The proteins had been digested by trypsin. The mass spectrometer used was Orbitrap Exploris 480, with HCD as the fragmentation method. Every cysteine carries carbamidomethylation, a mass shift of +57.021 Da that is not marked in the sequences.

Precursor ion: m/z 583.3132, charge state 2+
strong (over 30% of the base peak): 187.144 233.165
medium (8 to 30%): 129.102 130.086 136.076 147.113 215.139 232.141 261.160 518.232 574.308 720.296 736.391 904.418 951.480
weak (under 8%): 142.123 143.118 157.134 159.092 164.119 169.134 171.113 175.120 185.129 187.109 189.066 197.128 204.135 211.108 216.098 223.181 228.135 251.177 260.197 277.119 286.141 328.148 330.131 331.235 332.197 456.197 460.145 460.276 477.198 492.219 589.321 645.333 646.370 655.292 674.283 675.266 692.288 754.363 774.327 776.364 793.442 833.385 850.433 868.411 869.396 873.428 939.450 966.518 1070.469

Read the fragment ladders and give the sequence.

With m/z 583.3132 and charge 2+, the precursor has a neutral mass of 1164.612 Da.

Take water plus a proton (19.018) as the start and read the y series from the C-terminus:
y1 147.113: +128.095 = K
y2 260.197: +113.084 = L/I
y3 331.235: +71.038 = A
y4 460.276: +129.041 = E
y5 589.321: +129.045 = E
y6 736.391: +147.070 = F
y7 850.433: +114.042 = N
y8 951.480: +101.047 = T
Intact peptide (MH+) less the final y ion: 214.14 = a gap that fits L/I + T (order open)

These singly charged ions give only part of the sequence: [214.14]TNFEEALK. L is written for L/I.

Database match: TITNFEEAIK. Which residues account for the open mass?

214.14 = TI (calculated 214.132)
Whole peptide: calculated 1164.603 Da, measured 1164.612.

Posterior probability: 90%
Matched peaks:
129.102  y1-H2O
130.086  y1-NH3
147.113  y1
157.134  int AI-CO
185.129  int AI
187.144  a2
197.128  b2-H2O
215.139  b2
216.098  int TN
260.197  y2
277.119  int FE
330.131  int EEA
331.235  y3
460.276  y4
477.198  int FEEA
574.308  p-H2O²⁺
589.321  y5
736.391  y6
850.433  y7
951.480  y8